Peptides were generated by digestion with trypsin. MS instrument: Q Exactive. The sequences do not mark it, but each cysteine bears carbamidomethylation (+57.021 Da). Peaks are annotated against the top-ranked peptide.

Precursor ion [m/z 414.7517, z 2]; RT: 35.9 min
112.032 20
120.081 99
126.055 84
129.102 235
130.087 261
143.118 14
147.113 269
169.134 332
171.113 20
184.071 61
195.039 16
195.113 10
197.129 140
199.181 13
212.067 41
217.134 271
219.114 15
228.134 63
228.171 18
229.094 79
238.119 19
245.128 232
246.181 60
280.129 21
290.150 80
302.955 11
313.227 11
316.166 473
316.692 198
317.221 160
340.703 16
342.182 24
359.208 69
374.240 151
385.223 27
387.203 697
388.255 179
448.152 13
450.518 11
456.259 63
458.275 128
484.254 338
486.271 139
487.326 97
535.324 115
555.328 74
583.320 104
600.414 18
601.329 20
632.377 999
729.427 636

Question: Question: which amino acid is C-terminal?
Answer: Lysine (K)

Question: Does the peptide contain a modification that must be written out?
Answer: No, none to report.

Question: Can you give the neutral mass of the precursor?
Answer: It is 827.489 Da, since (m/z − 1.00728) × 2 gives that value.

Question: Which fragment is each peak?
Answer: y1 +K (147.113), y2 +V (246.181), y3 +A (317.221), y4 +A (388.255), y5 +F (535.324), y6 +P (632.377), y6++ (316.692), y7 +P (729.427), b2 +VP (197.129), b6 (583.320), y1-H2O (129.102), y1-NH3 (130.087), y2-H2O (228.171), a2 (169.134), a6 (555.328), internal-AV-CO (143.118), internal-AV (171.113), internal-PP (195.113), internal-PF-CO (217.134), internal-FA (219.114), internal-PF (245.128), internal-FAA (290.150), internal-PFA (316.166), internal-PPF (342.182), internal-PFAA (387.203), internal-PPFAA (484.254), internal-PFAAV (486.271), immonium F (120.081)

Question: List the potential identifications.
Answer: VPPFAAVK
Estimated confidence: 99%

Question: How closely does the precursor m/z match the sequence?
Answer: Error -2.0 ppm vs. calculated m/z 414.7525.

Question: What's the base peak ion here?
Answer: The identity of the m/z 632.377 peak is y6: the last 6 residues (PFAAVK), charge 1+.

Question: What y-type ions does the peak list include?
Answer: y1, y2, y3, y4, y5, y6 and y7.